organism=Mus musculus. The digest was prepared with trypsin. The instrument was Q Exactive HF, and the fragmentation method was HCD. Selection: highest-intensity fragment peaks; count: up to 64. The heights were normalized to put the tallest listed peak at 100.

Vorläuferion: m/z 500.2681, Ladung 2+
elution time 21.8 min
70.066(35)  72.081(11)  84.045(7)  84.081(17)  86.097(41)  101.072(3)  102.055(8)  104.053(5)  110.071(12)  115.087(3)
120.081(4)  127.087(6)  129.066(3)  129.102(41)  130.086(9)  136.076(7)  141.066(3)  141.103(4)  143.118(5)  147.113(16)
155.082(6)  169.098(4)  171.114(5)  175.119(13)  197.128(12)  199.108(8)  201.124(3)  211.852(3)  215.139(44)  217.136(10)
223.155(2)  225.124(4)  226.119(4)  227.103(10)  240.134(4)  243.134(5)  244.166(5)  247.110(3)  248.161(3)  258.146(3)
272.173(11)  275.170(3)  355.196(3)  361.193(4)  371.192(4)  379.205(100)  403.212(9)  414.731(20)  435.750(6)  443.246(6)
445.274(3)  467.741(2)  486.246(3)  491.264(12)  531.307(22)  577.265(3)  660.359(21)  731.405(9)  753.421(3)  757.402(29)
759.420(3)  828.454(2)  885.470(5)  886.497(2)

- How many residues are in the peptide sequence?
  The peptide is 8 residues long.

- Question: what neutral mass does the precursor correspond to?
  998.522 Da, where the mass equals 2 times (m/z − 1.00728).

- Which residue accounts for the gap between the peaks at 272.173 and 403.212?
  gap=131.039; residue=methionine (M); residue mass=131.040

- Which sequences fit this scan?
  1. ELPEKMPR | confident

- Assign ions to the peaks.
  Imm-P (70.07); Imm-E-H2O (84.05); Imm-K-NH3 (84.08); Imm-L/I (86.10); a1 (102.06); Imm-M (104.05); y1 (175.12); internal-PE-CO (199.11); a2 (215.14); b2-H2O (225.12); internal-PE (227.10); internal-EK-H2O (240.13); b2 (243.13); internal-EK (258.15); y2 (272.17); internal-PEK (355.20); y6²⁺ (379.21); y3 (403.21); y7²⁺ (435.75); parent-H2O²⁺ (491.26); y4 (531.31); y6 (757.40)

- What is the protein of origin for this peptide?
  Decorin (Dcn, P28654), residues 138 to 145.

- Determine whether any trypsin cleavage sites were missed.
  Yes, 1; the enzyme did not cut after K5.

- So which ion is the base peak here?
  The m/z 379.205 peak is y6²⁺, meaning the last 6 residues (PEKMPR), charge 2+.